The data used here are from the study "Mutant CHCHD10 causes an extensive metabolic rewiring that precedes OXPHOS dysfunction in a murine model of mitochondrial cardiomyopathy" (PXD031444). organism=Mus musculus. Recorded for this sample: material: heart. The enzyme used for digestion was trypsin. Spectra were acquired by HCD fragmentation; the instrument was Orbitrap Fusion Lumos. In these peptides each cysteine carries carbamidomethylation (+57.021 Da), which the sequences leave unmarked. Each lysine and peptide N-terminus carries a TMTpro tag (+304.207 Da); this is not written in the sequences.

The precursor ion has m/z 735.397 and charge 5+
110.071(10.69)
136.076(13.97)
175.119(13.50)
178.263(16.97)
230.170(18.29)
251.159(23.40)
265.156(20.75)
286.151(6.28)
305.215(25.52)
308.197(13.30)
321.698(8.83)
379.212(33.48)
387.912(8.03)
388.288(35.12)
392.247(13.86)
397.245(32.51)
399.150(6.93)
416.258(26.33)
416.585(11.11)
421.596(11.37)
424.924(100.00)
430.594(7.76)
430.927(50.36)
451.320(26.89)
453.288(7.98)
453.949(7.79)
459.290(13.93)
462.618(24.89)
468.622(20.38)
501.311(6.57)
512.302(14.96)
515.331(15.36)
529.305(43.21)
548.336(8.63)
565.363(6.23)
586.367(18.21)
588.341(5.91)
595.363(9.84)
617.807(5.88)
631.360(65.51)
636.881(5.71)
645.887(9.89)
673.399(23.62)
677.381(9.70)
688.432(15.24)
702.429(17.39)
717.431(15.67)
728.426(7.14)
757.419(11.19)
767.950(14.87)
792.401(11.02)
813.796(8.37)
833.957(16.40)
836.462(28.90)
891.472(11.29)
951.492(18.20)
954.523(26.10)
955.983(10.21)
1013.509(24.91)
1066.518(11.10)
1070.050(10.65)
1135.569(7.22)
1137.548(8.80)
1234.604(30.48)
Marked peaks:
175.12	y1 +R
416.26	y3 +LQ
515.33	y4 +V
586.37	y5 +A
673.40	y6 +S
836.46	y7 +Y
951.49	y8 +D
1066.52	y9 +D
1137.55	y10 +A
1234.60	y11 +P
617.81	y11^2
833.96	y12^2 +K
891.47	y13^2 +D
1013.51	y15^2 +N[Deamidated]E
1070.05	y16^2 +L
1135.57	y17^2 +M
392.25	b1 +S
529.31	b2 +H
265.16	b2^2
321.70	b3^2 +I
757.42	b4 +D
379.21	b4^2
595.36	b5^2 +K
397.25	b5^3
645.89	b6^2 +T
430.93	b6^3
702.43	b7^2 +L
468.62	b7^3
767.95	b8^2 +M
512.30	b8^3
588.34	b10^3 +LN[Deamidated]
813.80	b13^3 +EDK
286.15	y2-17
636.88	b6-18^2
501.31	a2
399.15	int(PADD)
548.34	int(DK)
677.38	int(EDK)
792.40	int(N[Deamidated]EDK)
110.07	imm. H
136.08	imm. Y
305.22	intact tag
Possible identities: {"SHIDKTLMLN[Deamidated]EDKPADDYSAVLQR": "90%"}
Monoisotopic mass: 3671.9650 Da
Share of listed intensity explained: 59%
Cleavages seen: 22 of 23
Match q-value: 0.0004
Protein: Sarcalumenin (Srl, Q7TQ48)
Taxon: Mus musculus
Order not fixed by the main ion series: L22-Q23